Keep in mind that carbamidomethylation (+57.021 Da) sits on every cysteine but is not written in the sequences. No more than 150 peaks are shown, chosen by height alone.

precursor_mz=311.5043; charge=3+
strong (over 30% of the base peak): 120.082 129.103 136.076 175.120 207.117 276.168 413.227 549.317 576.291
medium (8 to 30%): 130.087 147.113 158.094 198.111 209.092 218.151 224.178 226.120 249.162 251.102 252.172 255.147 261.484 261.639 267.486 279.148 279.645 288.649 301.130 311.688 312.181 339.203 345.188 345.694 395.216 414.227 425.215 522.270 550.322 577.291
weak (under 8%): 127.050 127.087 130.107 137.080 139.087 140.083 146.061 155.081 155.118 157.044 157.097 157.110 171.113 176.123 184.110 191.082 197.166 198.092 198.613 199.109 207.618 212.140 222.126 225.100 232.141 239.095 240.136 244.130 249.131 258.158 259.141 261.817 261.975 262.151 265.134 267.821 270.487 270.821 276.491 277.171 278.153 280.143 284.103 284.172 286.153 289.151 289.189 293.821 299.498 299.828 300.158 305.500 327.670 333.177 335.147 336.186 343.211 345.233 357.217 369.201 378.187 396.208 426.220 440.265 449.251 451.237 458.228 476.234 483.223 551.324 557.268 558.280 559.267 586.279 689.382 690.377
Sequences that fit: {"DKLYHTR": "99%"}
Molecular formula: C41H65N13O12
Theoretical neutral mass: 931.4876 Da
Precursor error: +3.8 ppm
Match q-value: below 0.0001
Precursor neutral mass: 931.491 Da
Stretches of unproven order: D1-K2
Annotated peaks: 136.076 = imm Y | 413.227 = y3 | 276.168 = y2 | 175.120 = y1 | 576.291 = y4 | 207.117 = y3 2+ | 288.649 = y4 2+ | 198.111 = y3-H2O 2+ | 345.188 = y5 2+ | 395.216 = y3-H2O | 279.645 = y4-H2O 2+ | 414.227 = y3 isotope | 577.291 = y4 isotope | 301.130 = int(YH) | 158.094 = y1-NH3 | 226.120 = b2-H2O | 339.203 = b3-H2O | 244.130 = b2 | 336.186 = y5-H2O 2+ | 558.280 = y4-H2O | 689.382 = y5 | 289.151 = y4 2+ isotope | 259.141 = y2-NH3 | 258.158 = y2-H2O | 305.500 = prec-H2O 3+ | 137.080 = imm Y isotope | 157.110 = y1-H2O | 357.217 = b3 | 207.618 = y3 2+ isotope | 176.123 = y1 isotope | 277.171 = y2 isotope | 198.613 = y3-H2O 2+ isotope | 559.267 = y4-NH3

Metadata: Sample origin: Arabidopsis thaliana. Conditions of this sample: strain: Col-0; genotype: wild type; material: seedlings (cotyledons); treatment: none (no lincomycin); time: 6 days after sowing; extract: soluble protein fraction. The digestion used trypsin. For these measurements the instrument was Q Exactive.